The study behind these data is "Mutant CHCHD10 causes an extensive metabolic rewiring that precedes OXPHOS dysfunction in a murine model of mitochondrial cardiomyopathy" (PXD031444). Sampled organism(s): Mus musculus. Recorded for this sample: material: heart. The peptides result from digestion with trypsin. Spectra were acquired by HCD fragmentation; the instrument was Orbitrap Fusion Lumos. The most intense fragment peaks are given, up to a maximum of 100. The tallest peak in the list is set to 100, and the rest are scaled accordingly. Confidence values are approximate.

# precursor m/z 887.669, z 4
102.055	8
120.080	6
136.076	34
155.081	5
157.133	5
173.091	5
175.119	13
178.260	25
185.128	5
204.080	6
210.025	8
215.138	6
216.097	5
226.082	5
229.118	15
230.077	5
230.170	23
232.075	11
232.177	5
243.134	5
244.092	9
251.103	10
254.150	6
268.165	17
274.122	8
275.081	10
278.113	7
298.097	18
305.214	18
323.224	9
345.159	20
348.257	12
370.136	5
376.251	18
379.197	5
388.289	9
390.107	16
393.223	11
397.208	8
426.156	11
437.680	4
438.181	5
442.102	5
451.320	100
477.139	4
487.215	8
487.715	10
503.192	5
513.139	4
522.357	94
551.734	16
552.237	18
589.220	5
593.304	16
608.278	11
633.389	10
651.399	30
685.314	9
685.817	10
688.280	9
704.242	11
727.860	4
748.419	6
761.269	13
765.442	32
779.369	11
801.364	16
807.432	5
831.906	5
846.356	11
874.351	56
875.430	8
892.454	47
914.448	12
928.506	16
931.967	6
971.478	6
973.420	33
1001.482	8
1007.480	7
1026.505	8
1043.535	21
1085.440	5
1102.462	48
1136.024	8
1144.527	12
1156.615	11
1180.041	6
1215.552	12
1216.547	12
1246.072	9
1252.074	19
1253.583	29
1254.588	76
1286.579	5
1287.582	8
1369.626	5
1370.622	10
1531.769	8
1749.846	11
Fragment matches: 451.320 y1 +K[TMTpro], 522.357 y2 +A, 651.399 y3 +E, 765.442 y4 +N, 928.506 y5 +Y, 1043.535 y6 +D, 1156.615 y7 +L, 298.097 b2 +C[Carbamidomethyl]H, 426.156 b3 +Q, 589.220 b4 +Y, 704.242 b5 +D, 761.269 b6 +G, 874.351 b7 +L, 437.680 b7^2, 973.420 b8 +V, 487.215 b8^2, 1102.462 b9 +E, 551.734 b9^2, 1215.552 b10 +L, 608.278 b10^2, 1286.579 b11 +A, 633.389 y3-H2O, 748.419 y4-NH3, 1026.505 y6-NH3, 1085.440 b9-NH3, 1369.626 b12-H2O, 685.314 b12-H2O^2, 846.356 a7, 155.081 internal-AT-H2O, 157.133 internal-LA-CO, 173.091 internal-AT, 185.128 internal-LA, 204.080 internal-C[Carbamidomethyl]A-CO, 215.138 internal-TI, 216.097 internal-NE-CO, 226.082 internal-NE-H2O, 229.118 internal-VE, 230.077 internal-ND, 232.075 internal-C[Carbamidomethyl]A, 243.134 internal-EL, 244.092 internal-NE, 274.122 internal-IC[Carbamidomethyl], 275.081 internal-C[Carbamidomethyl]N, 278.113 internal-YN, 345.159 internal-IC[Carbamidomethyl]A, 390.107 internal-C[Carbamidomethyl]ND, 477.139 internal-C[Carbamidomethyl]NDS, 503.192 internal-LC[Carbamidomethyl]ND, 102.055 imm E, 136.076 imm Y, 305.214 cleaved tag, 487.715 b8^2 M+1, 552.237 b9^2 M+1, 685.817 b12-H2O^2 M+1, 1216.547 b10 M+1
Best candidate: C[Carbamidomethyl]HQYDGLVELATIC[Carbamidomethyl]ALC[Carbamidomethyl]NDSALDYNEAK[TMTpro] (prob. 0.99)
Modified residues: carbamidomethylation on C1, carbamidomethylation on C14, carbamidomethylation on C17 and a TMTpro tag on K28; Backbone bonds with an ion: 17 of 27; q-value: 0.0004; Organism: Mus musculus